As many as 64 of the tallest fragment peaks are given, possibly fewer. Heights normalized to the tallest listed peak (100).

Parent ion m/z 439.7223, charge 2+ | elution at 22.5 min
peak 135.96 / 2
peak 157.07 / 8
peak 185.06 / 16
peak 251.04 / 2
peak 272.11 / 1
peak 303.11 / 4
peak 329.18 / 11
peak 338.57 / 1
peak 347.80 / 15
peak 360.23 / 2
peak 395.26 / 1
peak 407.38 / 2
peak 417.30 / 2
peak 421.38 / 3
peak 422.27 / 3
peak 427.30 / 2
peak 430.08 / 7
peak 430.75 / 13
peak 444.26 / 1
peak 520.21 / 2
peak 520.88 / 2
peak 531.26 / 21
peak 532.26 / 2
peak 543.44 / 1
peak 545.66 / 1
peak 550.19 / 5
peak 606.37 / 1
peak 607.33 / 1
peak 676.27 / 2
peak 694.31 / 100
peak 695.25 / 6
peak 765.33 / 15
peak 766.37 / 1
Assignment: IAYSDGPR, probability 0.99
Modifications: none; Formula: C38H59N11O13; Calculated monoisotopic mass: 877.4294 Da; Precursor mass error: +0.8 ppm; Explained intensity: 84%; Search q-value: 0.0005; Neutral mass: 877.430 Da; Residues the ladder does not order: S4-D5, P7-R8
Fragment annotation:
peak 135.96 / 2 (?)
peak 157.07 / 8 (a2 or y1-H2O)
peak 185.06 / 16 (b2)
peak 251.04 / 2 (?)
peak 272.11 / 1 (y2)
peak 303.11 / 4 (?)
peak 329.18 / 11 (y3)
peak 338.57 / 1 (?)
peak 347.80 / 15 (y6++)
peak 360.23 / 2 (?)
peak 395.26 / 1 (?)
peak 407.38 / 2 (?)
peak 417.30 / 2 (b4-H2O)
peak 421.38 / 3 (?)
peak 422.27 / 3 (?)
peak 427.30 / 2 (?)
peak 430.08 / 7 (?)
peak 430.75 / 13 (p-H2O++)
peak 444.26 / 1 (?)
peak 520.21 / 2 (?)
peak 520.88 / 2 (?)
peak 531.26 / 21 (y5)
peak 532.26 / 2 (?)
peak 543.44 / 1 (?)
peak 545.66 / 1 (?)
peak 550.19 / 5 (b5)
peak 606.37 / 1 (?)
peak 607.33 / 1 (?)
peak 676.27 / 2 (?)
peak 694.31 / 100 (y6)
peak 695.25 / 6 (y6 M+1)
peak 765.33 / 15 (y7)
peak 766.37 / 1 (y7 M+1)

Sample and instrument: enzyme=trypsin. Which instrument and fragmentation? LTQ Orbitrap Velos and CID. Fragment m/z values are accurate only to about 0.5.